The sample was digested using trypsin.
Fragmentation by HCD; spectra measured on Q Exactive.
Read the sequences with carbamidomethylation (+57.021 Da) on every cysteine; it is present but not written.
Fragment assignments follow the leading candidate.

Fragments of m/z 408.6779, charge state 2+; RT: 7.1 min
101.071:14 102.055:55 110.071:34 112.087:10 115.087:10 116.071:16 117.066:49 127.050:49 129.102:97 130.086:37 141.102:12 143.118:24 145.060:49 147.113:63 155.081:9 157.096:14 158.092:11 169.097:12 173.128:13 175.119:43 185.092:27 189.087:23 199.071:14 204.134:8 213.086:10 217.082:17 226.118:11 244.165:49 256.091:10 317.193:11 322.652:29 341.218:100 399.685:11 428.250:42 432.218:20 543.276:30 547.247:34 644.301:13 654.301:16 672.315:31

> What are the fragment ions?
175.119 = y1 +R; 317.193 = y3 +AA; 432.218 = y4 +D; 547.247 = y5 +D; 644.301 = y6 +P; 322.652 = y6++; 158.092 = y1-NH3; 145.060 = a2; 112.087 = imm(R-NH3)

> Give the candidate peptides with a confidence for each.
#1 GDPDDAAR: 0.99

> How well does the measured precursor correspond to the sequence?
Referenced to the computed m/z of 408.6778, the error is +0.4 ppm.

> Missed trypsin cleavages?
No missed sites.

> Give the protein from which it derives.
Neurochondrin (NCDN, Q9UBB6), residues 141 to 148.